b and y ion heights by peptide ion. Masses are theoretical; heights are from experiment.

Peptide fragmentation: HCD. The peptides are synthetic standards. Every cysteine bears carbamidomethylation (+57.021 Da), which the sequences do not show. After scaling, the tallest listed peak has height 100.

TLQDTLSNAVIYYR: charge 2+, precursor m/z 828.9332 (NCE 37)
175.119,47.0 <y1>
215.139,30.0 <b2>
338.182,19.0 <y2>
343.198,8.0 <b3>
458.225,8.0 <b4>
501.246,50.0 <y3>
559.272,4.0 <b5>
614.330,42.0 <y4>
784.435,26.0 <y6>
898.478,36.0 <y7>
944.468,2.0 <b9>
985.510,100.0 <y8>
1098.594,44.0 <y9>
1156.621,2.0 <b11>
1199.642,41.0 <y10>
1314.669,48.0 <y11>
1442.727,17.0 <y12>

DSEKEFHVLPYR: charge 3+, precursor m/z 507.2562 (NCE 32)
175.119,16.0 <y1>
203.066,10.0 <b2>
218.121,4.0 <y3^2+>
274.663,2.0 <y4^2+>
338.182,4.0 <y2>
392.727,15.0 <y6^2+>
435.235,100.0 <y3>
437.190,60.0 <b7^2+>
460.204,2.0 <b4>
466.261,12.0 <y7^2+>
486.725,12.0 <b8^2+>
530.782,6.0 <y8^2+>
543.267,4.0 <b9^2+>
548.319,89.0 <y4>
589.246,8.0 <b5>
594.830,27.0 <y9^2+>
647.388,69.0 <y5>
659.351,13.0 <y10^2+>
702.867,6.0 <y11^2+>
736.315,20.0 <b6>
784.446,10.0 <y6>
873.374,24.0 <b7>
931.515,7.0 <y7>
972.442,3.0 <b8>
1060.557,5.0 <y8>

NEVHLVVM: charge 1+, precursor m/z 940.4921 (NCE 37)
150.058,3.0 <y1>
244.093,52.0 <b2>
249.127,6.0 <y2>
343.161,42.0 <b3>
480.220,100.0 <b4>
593.304,36.0 <b5>
598.338,2.0 <y5>
692.373,8.0 <b6>

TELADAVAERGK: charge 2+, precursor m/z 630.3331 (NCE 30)
147.113,15.0 <y1>
204.134,7.0 <y2>
231.098,100.0 <b2>
344.182,37.0 <b3>
360.235,8.0 <y3>
415.219,10.0 <b4>
423.227,6.0 <y8^2+>
458.746,12.0 <y9^2+>
489.278,8.0 <y4>
515.288,56.0 <y10^2+>
530.246,10.0 <b5>
560.315,42.0 <y5>
579.809,7.0 <y11^2+>
601.283,5.0 <b6>
659.383,37.0 <y6>
730.421,47.0 <y7>
845.448,62.0 <y8>
916.485,76.0 <y9>
1029.569,45.0 <y10>

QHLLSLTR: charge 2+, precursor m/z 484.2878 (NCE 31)
175.119,12.0 <y1>
266.125,9.0 <b2>
276.167,5.0 <y2>
379.209,6.0 <b3>
389.251,8.0 <y3>
420.259,18.0 <y7^2+>
476.283,57.0 <y4>
589.367,77.0 <y5>
702.451,100.0 <y6>
839.510,2.0 <y7>

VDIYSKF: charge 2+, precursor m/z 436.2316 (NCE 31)
166.086,36.0 <y1>
215.103,71.0 <b2>
294.181,96.0 <y2>
381.213,100.0 <y3>
544.277,92.0 <y4>
657.361,46.0 <y5>
772.388,58.0 <y6>

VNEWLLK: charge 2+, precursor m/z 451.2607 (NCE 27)
147.113,24.0 <y1>
214.119,23.0 <b2>
260.197,23.0 <y2>
343.161,5.0 <b3>
373.281,16.0 <y3>
529.241,3.0 <b4>
559.360,21.0 <y4>
688.403,55.0 <y5>
755.409,2.0 <b6>
802.446,100.0 <y6>

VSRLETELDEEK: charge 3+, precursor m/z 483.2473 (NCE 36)
147.113,58.0 <y1>
187.108,6.0 <b2>
203.103,13.0 <y3^2+>
276.155,67.0 <y2>
293.171,2.0 <b5^2+>
317.158,3.0 <y5^2+>
343.209,31.0 <b3>
343.695,2.0 <b6^2+>
405.198,37.0 <y3>
456.293,14.0 <b4>
520.225,100.0 <y4>
585.336,82.0 <b5>
631.317,8.0 <y10^2+>
633.309,86.0 <y5>
674.833,66.0 <y11^2+>
686.383,38.0 <b6>
762.352,20.0 <y6>
815.426,59.0 <b7>
863.399,16.0 <y7>
1043.537,3.0 <b9>